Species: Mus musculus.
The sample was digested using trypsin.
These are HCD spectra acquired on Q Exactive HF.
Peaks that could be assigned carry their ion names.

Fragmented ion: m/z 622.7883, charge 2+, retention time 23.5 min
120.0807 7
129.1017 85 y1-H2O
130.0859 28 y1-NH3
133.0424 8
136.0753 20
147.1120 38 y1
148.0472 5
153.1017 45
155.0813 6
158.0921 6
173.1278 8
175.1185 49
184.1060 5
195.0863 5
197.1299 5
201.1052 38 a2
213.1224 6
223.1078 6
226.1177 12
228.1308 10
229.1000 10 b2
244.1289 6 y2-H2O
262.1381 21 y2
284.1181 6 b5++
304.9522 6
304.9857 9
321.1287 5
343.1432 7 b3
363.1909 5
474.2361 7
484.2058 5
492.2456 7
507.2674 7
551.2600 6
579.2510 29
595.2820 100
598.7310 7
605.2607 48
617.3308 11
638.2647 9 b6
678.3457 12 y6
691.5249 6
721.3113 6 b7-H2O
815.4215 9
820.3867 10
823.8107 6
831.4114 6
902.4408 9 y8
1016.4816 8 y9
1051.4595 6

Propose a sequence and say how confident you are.
PMNSHATMLDK
Certainty: 99%

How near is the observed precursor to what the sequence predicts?
Since the calculated m/z is 622.7917, the error works out to -5.5 ppm.

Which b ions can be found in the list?
b2, b3, b5 and b6.

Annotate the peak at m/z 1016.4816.
That peak, m/z 1016.4816, is y9: the last 9 residues (NSHATMLDK), charge 1+.

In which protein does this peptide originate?
Midasin (Mdn1, A2ANY6), residues 456 to 466.